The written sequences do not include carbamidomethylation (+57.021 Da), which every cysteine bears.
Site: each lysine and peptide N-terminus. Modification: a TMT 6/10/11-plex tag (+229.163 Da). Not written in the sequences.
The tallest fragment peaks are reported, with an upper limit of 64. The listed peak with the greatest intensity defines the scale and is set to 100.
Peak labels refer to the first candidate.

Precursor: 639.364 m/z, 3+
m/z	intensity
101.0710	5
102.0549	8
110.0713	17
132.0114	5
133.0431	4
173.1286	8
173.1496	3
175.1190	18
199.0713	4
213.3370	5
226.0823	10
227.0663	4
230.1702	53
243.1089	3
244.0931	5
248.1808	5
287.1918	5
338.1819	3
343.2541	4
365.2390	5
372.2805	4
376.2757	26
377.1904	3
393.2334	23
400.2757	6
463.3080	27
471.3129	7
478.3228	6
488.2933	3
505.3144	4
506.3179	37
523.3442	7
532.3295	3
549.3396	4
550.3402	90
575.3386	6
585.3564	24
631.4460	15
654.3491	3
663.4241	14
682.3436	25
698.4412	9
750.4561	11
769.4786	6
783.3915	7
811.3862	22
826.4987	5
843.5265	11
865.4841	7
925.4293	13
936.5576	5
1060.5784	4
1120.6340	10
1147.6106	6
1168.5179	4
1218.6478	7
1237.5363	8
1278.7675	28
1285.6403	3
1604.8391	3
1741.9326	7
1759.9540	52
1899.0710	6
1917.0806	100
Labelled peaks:
- 133.0431: immonium C(cam)
- 175.1190: y1
- 230.1702: tag ion
- 287.1918: b1
- 372.2805: a2
- 400.2757: b2
- 471.3129: b3
- 585.3564: b4
- 631.4460: y3
- 698.4412: b5
- 769.4786: b6
- 826.4987: y5-17
- 843.5265: y5
- 1060.5784: y7
- 1147.6106: y8
- 1218.6478: y9
- 1285.6403: b11
Plausible peptides:
1. GLANLASGCPDKVR, 0.99
Mods: only the fixed ones; Calculated mass: 1915.0715 Da; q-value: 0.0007; Species: Homo sapiens; Observed mass: 1915.070 Da; Order taken from the database: G8-C9, P10-D11, K12-V13

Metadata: Taxon: Homo sapiens. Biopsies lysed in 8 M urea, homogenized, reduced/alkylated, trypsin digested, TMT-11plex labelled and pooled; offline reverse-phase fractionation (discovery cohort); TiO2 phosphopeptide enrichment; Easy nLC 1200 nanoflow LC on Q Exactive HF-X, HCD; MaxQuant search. Conditions of this sample: material: esophageal biopsy; multiplexed: Barrett's esophagus, paired adjacent normal and non-Barrett's control biopsies. Proteolytic enzyme: trypsin. The experiment used Q Exactive HF-X as its mass spectrometer. Note that fragments of known charge are reported as if singly charged.